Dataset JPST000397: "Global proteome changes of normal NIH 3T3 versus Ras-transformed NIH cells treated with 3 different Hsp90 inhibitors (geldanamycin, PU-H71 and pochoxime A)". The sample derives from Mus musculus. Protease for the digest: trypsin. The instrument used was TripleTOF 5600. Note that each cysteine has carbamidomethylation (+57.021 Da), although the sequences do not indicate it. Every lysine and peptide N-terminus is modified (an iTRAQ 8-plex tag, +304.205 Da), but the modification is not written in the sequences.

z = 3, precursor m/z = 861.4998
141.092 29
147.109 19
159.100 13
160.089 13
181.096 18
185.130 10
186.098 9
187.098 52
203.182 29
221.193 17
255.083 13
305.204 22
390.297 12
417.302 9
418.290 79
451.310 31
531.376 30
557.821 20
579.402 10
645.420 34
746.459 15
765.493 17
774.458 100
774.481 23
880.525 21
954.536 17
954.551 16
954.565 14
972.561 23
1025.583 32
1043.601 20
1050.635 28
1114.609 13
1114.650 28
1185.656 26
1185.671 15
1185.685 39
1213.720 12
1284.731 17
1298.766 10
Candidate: IINEPTAAAIAYGLDRTGK
Conf.: very high, 99%
Formula: C101[13C]14H192N30[15N]2O34
Calculated mass: 2581.4689 Da
Precursor error: +3.4 ppm
Explained intensity: 55%
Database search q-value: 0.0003
Peak identities: b4+ (774.458); b1+ (418.290); b3+ (645.420); b7-H2O+ (1025.583); y1+ (451.310); b2+ (531.376); b8+ (1114.650); y7+ (1050.635); b6+ (972.561); y5+ (880.525); b7+ (1043.601); y4+ (765.493); y9+ (1284.731); b6-H2O+ (954.551); b9+ (1185.671); a1+ (390.297); internal AI (185.130); b10+ (1298.766)